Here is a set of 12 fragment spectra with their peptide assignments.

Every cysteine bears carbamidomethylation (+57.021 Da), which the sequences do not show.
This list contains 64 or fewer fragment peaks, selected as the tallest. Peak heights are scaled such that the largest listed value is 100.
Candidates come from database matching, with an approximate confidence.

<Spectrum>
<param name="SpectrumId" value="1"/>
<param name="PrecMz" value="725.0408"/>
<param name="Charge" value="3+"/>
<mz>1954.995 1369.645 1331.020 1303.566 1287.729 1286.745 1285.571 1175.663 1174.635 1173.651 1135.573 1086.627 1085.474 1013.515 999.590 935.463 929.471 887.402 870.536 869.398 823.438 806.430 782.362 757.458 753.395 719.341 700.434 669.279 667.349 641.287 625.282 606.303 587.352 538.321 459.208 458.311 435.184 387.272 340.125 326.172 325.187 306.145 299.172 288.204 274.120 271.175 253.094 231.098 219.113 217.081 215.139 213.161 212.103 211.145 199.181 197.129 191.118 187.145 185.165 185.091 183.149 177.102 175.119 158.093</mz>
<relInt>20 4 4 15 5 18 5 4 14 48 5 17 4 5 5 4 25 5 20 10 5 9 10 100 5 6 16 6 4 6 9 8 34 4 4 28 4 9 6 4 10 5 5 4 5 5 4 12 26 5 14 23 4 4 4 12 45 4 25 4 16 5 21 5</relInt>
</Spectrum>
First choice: FASELSDHLSSEIGLEAVLR [99%]
Precursor neutral mass: 2172.101 Da
Fragment ions: 757.458 is y_7, 1173.651 is y_11, 191.118 is a_2, 587.352 is y_5, 458.311 is y_4, 219.113 is b_2, 185.165 is internal VL-CO, 213.161 is internal VL, 175.119 is y_1, 870.536 is y_8, 1954.995 is y_18, 1286.745 is y_12, 1086.627 is y_10, 700.434 is y_6, 1303.566 is b_12, 387.272 is y_3, 340.125 is internal SDH, 217.081 is internal SE, 1285.571 is b_12-H2O, 306.145 is b_3, 999.590 is y_9, 271.175 is y_2-NH3, 158.093 is y_1-NH3, 1013.515 is y_19++, 887.402 is b_8, 253.094 is internal DH, 288.204 is y_2, 435.184 is b_4

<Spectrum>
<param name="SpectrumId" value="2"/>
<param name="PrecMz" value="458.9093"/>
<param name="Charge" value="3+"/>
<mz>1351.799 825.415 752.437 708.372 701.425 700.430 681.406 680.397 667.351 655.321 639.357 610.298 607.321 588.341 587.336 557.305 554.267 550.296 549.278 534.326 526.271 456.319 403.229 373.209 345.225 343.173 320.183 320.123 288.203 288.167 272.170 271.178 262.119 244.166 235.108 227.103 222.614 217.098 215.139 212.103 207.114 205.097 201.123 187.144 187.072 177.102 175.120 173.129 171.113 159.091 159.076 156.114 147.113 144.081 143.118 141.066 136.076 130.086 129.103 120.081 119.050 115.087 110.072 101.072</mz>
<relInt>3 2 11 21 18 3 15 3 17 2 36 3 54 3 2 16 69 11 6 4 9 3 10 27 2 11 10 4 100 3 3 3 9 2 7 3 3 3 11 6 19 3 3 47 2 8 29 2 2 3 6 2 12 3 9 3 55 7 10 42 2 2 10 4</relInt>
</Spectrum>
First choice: GERPNITGFDIR [99%]
Precursor neutral mass: 1373.706 Da
Fragment ions: 288.203 is y_2, 554.267 is b_5, 607.321 is y_5, 187.144 is internal IT-CO, 120.081 is immonium F, 639.357 is a_6, 175.120 is y_1, 708.372 is y_6, 667.351 is b_6, 550.296 is y_4, 215.139 is internal IT, 343.173 is b_3, 403.229 is y_3, 526.271 is a_5, 177.102 is internal GF-CO, 212.103 is b_4-NH3++, 159.076 is a_2, 320.123 is internal GFD, 271.178 is y_2-NH3, 205.097 is internal GF, 187.072 is b_2, 825.415 is b_8

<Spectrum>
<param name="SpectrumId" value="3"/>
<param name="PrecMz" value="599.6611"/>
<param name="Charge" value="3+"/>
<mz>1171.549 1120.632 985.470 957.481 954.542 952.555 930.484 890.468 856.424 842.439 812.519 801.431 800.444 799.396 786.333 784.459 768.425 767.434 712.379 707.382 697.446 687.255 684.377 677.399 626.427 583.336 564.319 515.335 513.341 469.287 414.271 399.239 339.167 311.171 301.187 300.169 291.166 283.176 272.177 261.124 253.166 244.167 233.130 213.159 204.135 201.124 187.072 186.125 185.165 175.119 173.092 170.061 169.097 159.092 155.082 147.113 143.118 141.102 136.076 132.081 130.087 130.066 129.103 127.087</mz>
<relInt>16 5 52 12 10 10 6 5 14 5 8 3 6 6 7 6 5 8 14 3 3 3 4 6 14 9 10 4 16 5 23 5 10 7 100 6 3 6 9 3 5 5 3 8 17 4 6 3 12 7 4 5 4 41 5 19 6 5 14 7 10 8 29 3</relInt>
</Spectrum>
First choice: LRAQNESGEWIVLPGK [99%]
Precursor neutral mass: 1795.961 Da
Fragment ions: 301.187 is y_3, 985.470 is b_9, 159.092 is immonium W, 129.103 is y_1-H2O, 414.271 is y_4, 147.113 is y_1, 204.135 is y_2, 1171.549 is b_10, 513.341 is y_5, 856.424 is b_8, 626.427 is y_6, 712.379 is b_6, 185.165 is internal IV-CO, 957.481 is a_9, 130.087 is y_1-NH3, 272.177 is internal WI-CO, 583.336 is b_5, 213.159 is internal IV, 799.396 is b_7, 283.176 is y_3-H2O, 300.169 is internal WI, 187.072 is internal GE, 399.239 is internal WIV, 842.439 is y_15++, 469.287 is b_4, 155.082 is internal PG, 253.166 is b_2-NH3, 684.377 is a_6, 186.125 is y_2-H2O, 127.087 is b_2-NH3++

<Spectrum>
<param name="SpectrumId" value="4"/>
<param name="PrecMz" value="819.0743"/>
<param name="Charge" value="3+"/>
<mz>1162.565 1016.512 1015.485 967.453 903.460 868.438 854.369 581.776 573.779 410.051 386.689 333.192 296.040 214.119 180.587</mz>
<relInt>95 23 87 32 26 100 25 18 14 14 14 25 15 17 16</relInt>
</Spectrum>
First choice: RPGQLSNDFFVNLLDM[Oxidation]STAWK [90%]
Precursor neutral mass: 2454.201 Da
Fragment ions: 868.438 is b_8, 1162.565 is b_10, 1015.485 is b_9, 967.453 is y_8, 903.460 is y_8-CH4SO, 333.192 is y_2, 854.369 is y_7, 581.776 is b_10++, 214.119 is internal VN

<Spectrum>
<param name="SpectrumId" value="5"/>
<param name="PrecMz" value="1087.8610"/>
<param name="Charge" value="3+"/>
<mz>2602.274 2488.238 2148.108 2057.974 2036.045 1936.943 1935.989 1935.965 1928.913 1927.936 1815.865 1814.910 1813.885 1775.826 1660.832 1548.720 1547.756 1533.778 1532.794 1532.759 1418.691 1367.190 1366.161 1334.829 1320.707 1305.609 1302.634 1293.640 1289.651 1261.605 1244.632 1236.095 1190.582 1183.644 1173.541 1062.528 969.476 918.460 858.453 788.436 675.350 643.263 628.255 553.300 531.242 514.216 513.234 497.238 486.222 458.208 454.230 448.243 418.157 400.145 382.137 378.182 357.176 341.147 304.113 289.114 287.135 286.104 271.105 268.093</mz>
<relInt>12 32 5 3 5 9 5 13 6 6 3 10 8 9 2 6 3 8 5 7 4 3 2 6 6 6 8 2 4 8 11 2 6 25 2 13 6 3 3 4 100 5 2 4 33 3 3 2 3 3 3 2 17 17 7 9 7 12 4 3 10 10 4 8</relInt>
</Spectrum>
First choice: [Acetyl]-SSSNLENPDQLVTSTNPDHPANLIPSLCAK [90%]
Precursor neutral mass: 3260.561 Da
Fragment ions: 675.350 is y_6, 531.242 is b_5, 2488.238 is y_23, 1183.644 is y_11, 400.145 is b_4-H2O, 418.157 is b_4, 1935.965 is y_18, 2602.274 is y_24, 341.147 is internal ENP, 1244.632 is y_23++, 286.104 is b_3-H2O, 378.182 is y_3, 357.176 is internal NLE, 1320.707 is y_12, 2148.108 is y_20, 643.263 is b_6-NH3, 1532.794 is y_14, 304.113 is b_3, 788.436 is y_7, 553.300 is internal PDQLV, 1418.691 is y_13-NH3, 271.105 is internal SSN-H2O, 513.234 is b_5-H2O, 514.216 is b_5-NH3, 458.208 is internal PSLC, 289.114 is internal SSN, 454.230 is internal LENP, 1366.161 is y_25++, 1236.095 is y_23-NH3++

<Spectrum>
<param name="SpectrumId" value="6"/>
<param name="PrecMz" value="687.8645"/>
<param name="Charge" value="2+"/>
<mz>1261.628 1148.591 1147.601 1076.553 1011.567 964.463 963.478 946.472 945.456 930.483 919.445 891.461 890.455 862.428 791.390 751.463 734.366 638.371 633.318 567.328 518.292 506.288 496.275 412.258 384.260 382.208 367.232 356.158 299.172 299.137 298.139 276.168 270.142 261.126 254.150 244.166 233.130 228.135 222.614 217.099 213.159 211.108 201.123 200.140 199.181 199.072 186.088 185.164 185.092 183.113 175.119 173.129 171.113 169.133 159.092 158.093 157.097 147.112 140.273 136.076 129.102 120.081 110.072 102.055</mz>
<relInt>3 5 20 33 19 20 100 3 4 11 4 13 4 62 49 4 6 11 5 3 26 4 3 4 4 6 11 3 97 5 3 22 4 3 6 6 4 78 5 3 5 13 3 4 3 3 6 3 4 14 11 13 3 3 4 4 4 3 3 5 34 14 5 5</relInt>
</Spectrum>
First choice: LNALTAGTDLETR [99%]
Precursor neutral mass: 1373.714 Da
Fragment ions: 963.478 is y_9, 299.172 is b_3, 228.135 is b_2, 862.428 is y_8, 791.390 is y_7, 1076.553 is y_10, 518.292 is y_4, 276.168 is y_2, 1147.601 is y_11, 211.108 is b_2-NH3, 175.119 is y_1, 186.088 is internal NA, 734.366 is y_6, 102.055 is immonium E, 633.318 is y_5, 945.456 is y_9-H2O, 384.260 is a_4, 200.140 is a_2, 412.258 is b_4, 158.093 is y_1-NH3, 496.275 is b_5-NH3, 1261.628 is y_12

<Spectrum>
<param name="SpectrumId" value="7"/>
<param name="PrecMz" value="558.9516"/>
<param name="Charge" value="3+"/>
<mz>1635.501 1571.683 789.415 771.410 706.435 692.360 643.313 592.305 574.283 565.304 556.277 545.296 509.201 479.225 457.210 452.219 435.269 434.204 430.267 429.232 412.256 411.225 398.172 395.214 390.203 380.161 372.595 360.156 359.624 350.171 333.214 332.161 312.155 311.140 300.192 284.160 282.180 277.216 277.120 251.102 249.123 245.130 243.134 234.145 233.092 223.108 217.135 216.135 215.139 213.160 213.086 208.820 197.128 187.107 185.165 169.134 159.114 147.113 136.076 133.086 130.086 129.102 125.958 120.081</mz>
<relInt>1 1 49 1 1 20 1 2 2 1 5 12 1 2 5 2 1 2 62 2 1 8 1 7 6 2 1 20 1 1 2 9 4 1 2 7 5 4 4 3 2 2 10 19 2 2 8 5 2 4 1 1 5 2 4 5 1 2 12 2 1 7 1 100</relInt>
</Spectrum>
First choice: YSVLEFFPFDPVSK [99%]
Precursor neutral mass: 1673.833 Da
Fragment ions: 120.081 is immonium F, 430.267 is y_4, 789.415 is y_7, 692.360 is y_6, 360.156 is internal PFD, 234.145 is y_2, 136.076 is immonium Y, 545.296 is y_5, 243.134 is internal LE, 332.161 is b_3-H2O, 217.135 is internal FP-CO, 395.214 is y_7++, 284.160 is internal PVS, 129.102 is y_1-H2O, 390.203 is internal LEF, 169.134 is internal PV-CO, 216.135 is y_2-H2O, 282.180 is internal SVL-H2O, 457.210 is internal PFDP, 556.277 is internal PFDPV, 197.128 is internal PV, 277.120 is internal EF, 213.160 is internal VL, 185.165 is internal VL-CO, 312.155 is internal DPV, 251.102 is b_2, 592.305 is b_5, 300.192 is internal SVL, 333.214 is y_3, 147.113 is y_1, 223.108 is a_2, 233.092 is b_2-H2O, 245.130 is internal FP, 187.107 is internal SV, 215.139 is internal LE-CO, 249.123 is internal EF-CO, 429.232 is internal SVLE, 574.283 is b_5-H2O, 130.086 is y_1-NH3, 643.313 is internal PFDPVS, 159.114 is internal SV-CO, 771.410 is y_7-H2O, 350.171 is b_3, 412.256 is y_4-H2O, 213.086 is internal DP

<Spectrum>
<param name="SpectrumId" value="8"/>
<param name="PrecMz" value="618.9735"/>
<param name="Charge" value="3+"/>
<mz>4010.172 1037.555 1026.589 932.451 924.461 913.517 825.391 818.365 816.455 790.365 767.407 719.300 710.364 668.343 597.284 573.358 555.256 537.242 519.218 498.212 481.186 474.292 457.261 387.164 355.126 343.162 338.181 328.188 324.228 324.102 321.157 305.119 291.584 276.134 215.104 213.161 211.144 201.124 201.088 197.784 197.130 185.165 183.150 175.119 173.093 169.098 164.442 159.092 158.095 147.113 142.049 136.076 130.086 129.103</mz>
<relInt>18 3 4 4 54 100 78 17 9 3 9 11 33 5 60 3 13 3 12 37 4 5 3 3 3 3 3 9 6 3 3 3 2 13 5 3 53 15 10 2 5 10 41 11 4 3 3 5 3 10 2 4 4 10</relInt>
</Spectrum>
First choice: AEFQQDVIVDLVCYR [99%]
Precursor neutral mass: 1853.899 Da
Fragment ions: 825.391 is y_6, 597.284 is y_4, 924.461 is y_7, 498.212 is y_3, 710.364 is y_5, 818.365 is b_7, 276.134 is internal FQ, 519.218 is internal FQQD, 719.300 is b_6, 175.119 is y_1, 185.165 is internal VI-CO, 201.088 is b_2, 328.188 is internal DVI, 215.104 is internal DV, 173.093 is a_2, 481.186 is y_3-NH3, 136.076 is immonium Y, 343.162 is internal QDV, 213.161 is internal VI, 1037.555 is y_8, 338.181 is y_2, 321.157 is y_2-NH3, 158.095 is y_1-NH3, 324.102 is internal CY

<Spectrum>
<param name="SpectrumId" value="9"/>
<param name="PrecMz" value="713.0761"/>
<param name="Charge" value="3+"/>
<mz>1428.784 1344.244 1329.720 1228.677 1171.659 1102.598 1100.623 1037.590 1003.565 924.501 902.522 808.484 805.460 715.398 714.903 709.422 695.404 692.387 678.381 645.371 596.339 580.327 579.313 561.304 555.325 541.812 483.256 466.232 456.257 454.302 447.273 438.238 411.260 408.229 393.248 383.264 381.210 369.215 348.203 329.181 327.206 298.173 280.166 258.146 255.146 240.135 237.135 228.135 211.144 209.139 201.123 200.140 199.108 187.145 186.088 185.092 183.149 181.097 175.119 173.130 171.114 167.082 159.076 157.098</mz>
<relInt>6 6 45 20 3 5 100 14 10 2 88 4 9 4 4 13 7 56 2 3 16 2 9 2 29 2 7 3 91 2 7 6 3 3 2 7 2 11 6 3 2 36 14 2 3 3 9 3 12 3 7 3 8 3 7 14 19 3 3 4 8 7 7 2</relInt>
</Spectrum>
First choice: LPSLANLVTGAPTPIHVPSPR [99%]
Precursor neutral mass: 2136.206 Da
Fragment ions: 1100.623 is y_10, 456.257 is y_4, 902.522 is y_8, 692.387 is y_6, 1329.720 is y_13, 298.173 is b_3, 555.325 is y_5, 1228.677 is y_12, 183.149 is a_2, 596.339 is b_6, 280.166 is b_3-H2O, 185.092 is internal PS, 1037.590 is b_11, 709.422 is b_7, 211.144 is b_2, 369.215 is internal PSLA, 1003.565 is y_9, 579.313 is b_6-NH3, 805.460 is y_7, 237.135 is internal HV, 171.114 is internal PT-CO, 199.108 is internal PT, 483.256 is internal PSLAN, 167.082 is internal PS-H2O, 186.088 is internal AN, 201.123 is internal SL, 383.264 is a_4, 447.273 is internal PIHV, 159.076 is internal TG, 438.238 is y_4-H2O, 348.203 is internal PIH, 1428.784 is y_14, 808.484 is b_8, 715.398 is y_14++ isotope, 173.130 is internal SL-CO, 714.903 is y_14++, 645.371 is internal PTPIHV, 411.260 is b_4, 1171.659 is y_11, 175.119 is y_1, 228.135 is internal NL, 209.139 is internal HV-CO, 329.181 is internal VTGA, 200.140 is internal NL-CO, 255.146 is y_2-NH3, 240.135 is internal VTG-H2O, 181.097 is internal PT-H2O, 258.146 is internal VTG, 157.098 is internal PS-CO, 393.248 is b_4-H2O, 381.210 is internal VPSP, 541.812 is y_10-H2O++

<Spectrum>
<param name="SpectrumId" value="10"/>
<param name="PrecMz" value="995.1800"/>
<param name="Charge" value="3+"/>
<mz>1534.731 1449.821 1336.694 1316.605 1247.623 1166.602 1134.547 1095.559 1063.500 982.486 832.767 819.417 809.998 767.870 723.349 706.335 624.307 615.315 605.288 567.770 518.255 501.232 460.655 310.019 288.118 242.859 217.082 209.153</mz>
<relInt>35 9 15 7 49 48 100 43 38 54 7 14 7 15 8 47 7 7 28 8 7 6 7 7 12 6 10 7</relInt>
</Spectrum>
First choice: IPAFLGEDGYALSEAIAVAIYITSQNEK [90%]
Precursor neutral mass: 2982.518 Da
Fragment ions: 1134.547 is b_11, 982.486 is y_8, 1247.623 is b_12, 1166.602 is y_10, 706.335 is y_6, 1095.559 is y_9, 1063.500 is b_10, 1534.731 is b_15, 605.288 is y_5, 1336.694 is y_12, 819.417 is y_7, 288.118 is internal SEA, 217.082 is internal SE, 518.255 is y_4, 615.315 is internal PAFLGE, 501.232 is y_4-NH3

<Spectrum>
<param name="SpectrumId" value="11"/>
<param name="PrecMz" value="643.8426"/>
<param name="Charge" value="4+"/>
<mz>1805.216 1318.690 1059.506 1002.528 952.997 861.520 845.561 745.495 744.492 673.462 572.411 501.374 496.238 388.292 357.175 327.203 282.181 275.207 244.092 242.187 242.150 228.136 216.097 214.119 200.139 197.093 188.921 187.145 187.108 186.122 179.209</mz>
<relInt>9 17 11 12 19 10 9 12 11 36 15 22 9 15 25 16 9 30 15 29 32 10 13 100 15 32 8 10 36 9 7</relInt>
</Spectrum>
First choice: VNLQDVSGAEIKNEDDTATAILKK [90%]
Precursor neutral mass: 2571.341 Da
Fragment ions: 214.119 is b_2, 187.108 is internal VS, 673.462 is y_6, 242.150 is internal LQ, 197.093 is b_2-NH3, 275.207 is y_2, 242.187 is internal IK, 357.175 is internal LQD, 501.374 is y_4, 1318.690 is y_12, 327.203 is b_3, 200.139 is internal NL-CO, 572.411 is y_5, 388.292 is y_3, 244.092 is internal QD, 216.097 is internal SGA, 744.492 is y_7, 228.136 is internal NL, 845.561 is y_8, 186.122 is a_2

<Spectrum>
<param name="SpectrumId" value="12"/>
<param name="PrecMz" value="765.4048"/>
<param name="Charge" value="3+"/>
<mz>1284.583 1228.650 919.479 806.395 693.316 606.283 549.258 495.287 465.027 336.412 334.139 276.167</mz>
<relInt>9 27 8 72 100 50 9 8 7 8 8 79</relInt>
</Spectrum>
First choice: GLGPGLLSSLFGEFILSGTGDTR [90%]
Precursor neutral mass: 2293.193 Da
Fragment ions: 693.316 is y_7, 276.167 is y_2, 806.395 is y_8, 606.283 is y_6, 1228.650 is b_13, 549.258 is y_5, 334.139 is internal FGE, 919.479 is y_9, 495.287 is b_6

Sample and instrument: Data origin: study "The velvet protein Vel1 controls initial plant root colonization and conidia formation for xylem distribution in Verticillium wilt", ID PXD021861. Sample origin: Verticillium dahliae JR2. The study characterises the four velvet proteins of the plant-pathogenic fungus Verticillium dahliae (Vel1, Vel2, Vel3, Vos1) in development, secondary metabolism and tomato infection. For the proteomics part, GFP-tagged velvet proteins were affinity-purified from vegetative mycelium with GFP-Trap beads and compared with free GFP and wild-type controls to find interaction partners. Cleavage enzyme: trypsin. MS/MS acquired on Q Exactive HF. Where isotope peaks gave a fragment's charge, it was converted to its singly charged m/z.